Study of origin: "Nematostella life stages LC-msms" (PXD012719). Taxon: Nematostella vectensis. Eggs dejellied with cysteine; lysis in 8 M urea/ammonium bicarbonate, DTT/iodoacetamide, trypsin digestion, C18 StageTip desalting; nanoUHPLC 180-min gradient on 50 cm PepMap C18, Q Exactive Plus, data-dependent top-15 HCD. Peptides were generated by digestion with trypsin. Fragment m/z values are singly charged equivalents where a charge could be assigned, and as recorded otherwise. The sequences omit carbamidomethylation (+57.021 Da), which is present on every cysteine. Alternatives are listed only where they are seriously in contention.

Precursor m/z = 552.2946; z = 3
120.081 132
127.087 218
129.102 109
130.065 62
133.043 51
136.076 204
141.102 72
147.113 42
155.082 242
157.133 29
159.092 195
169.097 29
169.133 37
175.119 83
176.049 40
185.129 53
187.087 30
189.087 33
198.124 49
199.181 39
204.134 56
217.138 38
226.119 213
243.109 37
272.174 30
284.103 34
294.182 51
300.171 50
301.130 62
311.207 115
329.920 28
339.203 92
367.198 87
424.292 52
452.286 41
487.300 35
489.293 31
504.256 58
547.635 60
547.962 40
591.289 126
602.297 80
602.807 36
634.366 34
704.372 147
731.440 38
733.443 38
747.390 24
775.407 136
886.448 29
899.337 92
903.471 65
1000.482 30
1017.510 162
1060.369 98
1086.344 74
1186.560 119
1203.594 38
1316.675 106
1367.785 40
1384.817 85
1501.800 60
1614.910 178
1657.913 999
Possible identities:
1. GPALLWNQALSHYGK, very high
PTMs: none
Theoretical neutral mass: 1653.8627 Da
Share of listed intensity explained: 55%
Bonds covered: 13 of 14
Organism: Nematostella vectensis
Measured neutral mass: 1653.862 Da
Assigned peaks:
y1 147.113
y2 204.134
y3 367.198
y4 504.256
y5 591.289
y6 704.372
y7 775.407
y8 903.471
y9 1017.510
y10 1203.594
y10^2 602.297
y11 1316.675
b2 155.082
b3 226.119
b4 339.203
b5 452.286
y1-H2O 129.102
y8-NH3 886.448
y9-NH3 1000.482
y10-NH3 1186.560
a2 127.087
a3 198.124
a4 311.207
a5 424.292
int. PA-CO 141.102
int. AL-CO 157.133
int. PA 169.097
int. AL 185.129
int. NQ 243.109
int. LW-CO 272.174
int. LW 300.171
int. WN 301.130
Imm-Y 136.076
Imm-W 159.092